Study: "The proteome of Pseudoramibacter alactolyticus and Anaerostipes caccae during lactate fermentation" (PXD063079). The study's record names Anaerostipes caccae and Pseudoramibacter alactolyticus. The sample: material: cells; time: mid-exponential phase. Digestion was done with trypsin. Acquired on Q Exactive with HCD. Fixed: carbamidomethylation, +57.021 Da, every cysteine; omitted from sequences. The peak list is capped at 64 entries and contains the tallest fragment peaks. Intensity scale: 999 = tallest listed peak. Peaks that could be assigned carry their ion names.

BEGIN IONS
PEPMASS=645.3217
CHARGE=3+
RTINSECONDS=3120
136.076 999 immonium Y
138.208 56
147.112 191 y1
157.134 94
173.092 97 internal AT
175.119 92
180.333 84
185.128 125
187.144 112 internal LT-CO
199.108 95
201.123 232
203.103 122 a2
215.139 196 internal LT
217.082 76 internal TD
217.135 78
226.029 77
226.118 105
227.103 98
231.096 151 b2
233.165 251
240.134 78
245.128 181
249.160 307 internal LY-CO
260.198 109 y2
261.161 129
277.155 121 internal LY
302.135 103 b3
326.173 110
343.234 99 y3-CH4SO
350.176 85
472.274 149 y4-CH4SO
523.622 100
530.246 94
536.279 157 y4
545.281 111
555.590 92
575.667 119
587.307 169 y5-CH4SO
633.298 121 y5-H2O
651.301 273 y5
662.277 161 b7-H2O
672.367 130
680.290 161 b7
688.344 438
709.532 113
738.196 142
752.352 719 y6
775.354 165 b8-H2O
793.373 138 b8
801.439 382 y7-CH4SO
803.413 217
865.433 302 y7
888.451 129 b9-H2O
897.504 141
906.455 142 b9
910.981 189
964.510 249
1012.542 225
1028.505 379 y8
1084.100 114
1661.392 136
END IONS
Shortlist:
  TEATGYGLLYLTDEM[Oxidation]LK | near certain, 99%
PTMs: oxidation on M15
Calculated monoisotopic mass: 1932.9390 Da
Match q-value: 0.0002
From protein: Glutamate dehydrogenase (ANACAC_03049, B0MHT7)
Organism: Anaerostipes caccae
Observed mass: 1932.943 Da
Residues whose order the peaks leave open: T1-E2, T4-G7, E14-M15